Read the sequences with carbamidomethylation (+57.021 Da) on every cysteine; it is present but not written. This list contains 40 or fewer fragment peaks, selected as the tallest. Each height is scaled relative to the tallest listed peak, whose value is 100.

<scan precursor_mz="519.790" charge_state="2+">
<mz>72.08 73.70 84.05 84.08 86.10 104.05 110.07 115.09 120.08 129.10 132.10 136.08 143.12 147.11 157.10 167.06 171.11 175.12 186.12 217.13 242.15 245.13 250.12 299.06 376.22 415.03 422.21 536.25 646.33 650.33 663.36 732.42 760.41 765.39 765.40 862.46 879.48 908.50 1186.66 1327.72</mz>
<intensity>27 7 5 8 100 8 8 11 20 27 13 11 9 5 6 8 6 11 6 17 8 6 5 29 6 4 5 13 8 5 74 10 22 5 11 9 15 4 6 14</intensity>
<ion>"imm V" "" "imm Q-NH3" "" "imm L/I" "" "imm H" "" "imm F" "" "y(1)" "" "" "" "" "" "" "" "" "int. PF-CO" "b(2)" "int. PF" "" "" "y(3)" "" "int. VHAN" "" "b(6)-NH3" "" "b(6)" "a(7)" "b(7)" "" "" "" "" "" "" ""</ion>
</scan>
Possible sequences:
1) IQVHANPFL: 95%
Chemical formula: C49H75N13O12; Calculated mass: 1037.5658 Da; Share of listed intensity explained: 58%; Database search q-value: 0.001; Neutral mass: 1037.565 Da; Termini: one end was not made by the enzyme; Order taken from the database: I1-Q2, V3-N6

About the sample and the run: In terms of species, the sample is from Nematostella vectensis. The protease used was trypsin. The instrument used was Q Exactive. Processing: isotope clusters collapsed and converted to charge 1; other peaks left as measured.